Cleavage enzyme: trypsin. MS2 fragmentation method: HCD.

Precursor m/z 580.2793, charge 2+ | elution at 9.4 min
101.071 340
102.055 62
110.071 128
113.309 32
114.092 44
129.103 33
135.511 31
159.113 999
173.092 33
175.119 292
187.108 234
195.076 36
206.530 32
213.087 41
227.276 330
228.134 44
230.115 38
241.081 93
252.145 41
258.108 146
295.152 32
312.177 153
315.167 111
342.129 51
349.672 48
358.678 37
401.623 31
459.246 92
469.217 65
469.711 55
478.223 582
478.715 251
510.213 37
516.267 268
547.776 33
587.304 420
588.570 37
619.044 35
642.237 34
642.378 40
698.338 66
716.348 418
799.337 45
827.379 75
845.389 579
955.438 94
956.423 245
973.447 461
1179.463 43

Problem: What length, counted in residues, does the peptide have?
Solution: 10 residues long.

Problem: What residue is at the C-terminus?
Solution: It is arginine (R).

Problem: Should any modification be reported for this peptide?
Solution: No, none.

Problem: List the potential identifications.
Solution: {"SVQEEAGFHR": 0.99}

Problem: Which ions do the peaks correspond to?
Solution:
159.11 a2
478.22 y8-18^2
845.39 y7
973.45 y8
587.30 y5
716.35 y6
101.07 immonium Q
175.12 y1
516.27 y4
478.72 y8-17^2
956.42 y8-17
187.11 b2
312.18 y2
258.11 int QE
110.07 immonium H
315.17 b3
955.44 y8-18
459.25 y3
827.38 y7-18
698.34 y6-18
102.06 immonium E
349.67 y6-18^2
228.13 int VQ
230.12 int QE-28
358.68 y6^2
295.15 y2-17